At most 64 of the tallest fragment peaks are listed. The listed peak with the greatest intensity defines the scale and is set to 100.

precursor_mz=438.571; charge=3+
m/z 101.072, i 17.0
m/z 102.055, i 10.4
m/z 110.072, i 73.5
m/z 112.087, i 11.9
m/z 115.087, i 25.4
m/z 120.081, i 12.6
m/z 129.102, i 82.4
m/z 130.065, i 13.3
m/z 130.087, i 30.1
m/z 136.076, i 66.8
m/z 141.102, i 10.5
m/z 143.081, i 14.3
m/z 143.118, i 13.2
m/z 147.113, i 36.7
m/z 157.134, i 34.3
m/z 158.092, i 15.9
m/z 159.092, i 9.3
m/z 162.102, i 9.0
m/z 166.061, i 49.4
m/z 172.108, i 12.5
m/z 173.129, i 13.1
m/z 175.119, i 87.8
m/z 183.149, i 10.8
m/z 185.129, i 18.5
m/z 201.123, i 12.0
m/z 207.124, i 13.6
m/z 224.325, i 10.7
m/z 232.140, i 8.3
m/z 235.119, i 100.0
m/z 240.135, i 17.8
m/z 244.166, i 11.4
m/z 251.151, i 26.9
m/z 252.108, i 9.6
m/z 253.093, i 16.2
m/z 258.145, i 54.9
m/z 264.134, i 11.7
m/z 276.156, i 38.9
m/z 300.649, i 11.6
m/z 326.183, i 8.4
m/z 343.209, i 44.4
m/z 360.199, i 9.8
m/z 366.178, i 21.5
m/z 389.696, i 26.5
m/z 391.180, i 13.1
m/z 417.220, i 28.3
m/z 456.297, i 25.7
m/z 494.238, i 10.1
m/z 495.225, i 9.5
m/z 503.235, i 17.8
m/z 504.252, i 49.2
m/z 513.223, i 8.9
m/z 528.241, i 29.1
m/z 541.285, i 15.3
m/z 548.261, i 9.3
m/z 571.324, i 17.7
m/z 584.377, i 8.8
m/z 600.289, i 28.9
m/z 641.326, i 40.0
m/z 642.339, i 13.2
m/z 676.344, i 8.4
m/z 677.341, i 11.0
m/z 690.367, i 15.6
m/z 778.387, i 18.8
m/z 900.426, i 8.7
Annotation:
175.119  y1+ +R
343.209  y3+ +PA
172.108  y3++
456.297  y4+ +L
571.324  y5+ +D
158.092  y1-NH3+
326.183  y3-NH3+
240.135  internal-ASV-H2O
258.145  internal-ASV
110.072  imm(H)
112.087  imm(R-NH3)
136.076  imm(Y)
Leading candidate: KH[Carbamidomethyl]ASVYDLPAR, less likely
Neutral mass: 1312.691 Da

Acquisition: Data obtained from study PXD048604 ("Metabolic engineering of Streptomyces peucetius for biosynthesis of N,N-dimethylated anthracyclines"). Sample from Streptomyces peucetius subsp. caesius. Biomass lysed in SDS buffer, chloroform-methanol precipitation, RapiGest, DTT/iodoacetamide, trypsin digestion, StageTip C18 desalting; nanoLC (HSS T3 C18) on Q Exactive HF, positive DDA, MaxQuant LFQ. Digestion: trypsin. Acquisition details: instrument Q Exactive HF, fragmentation HCD.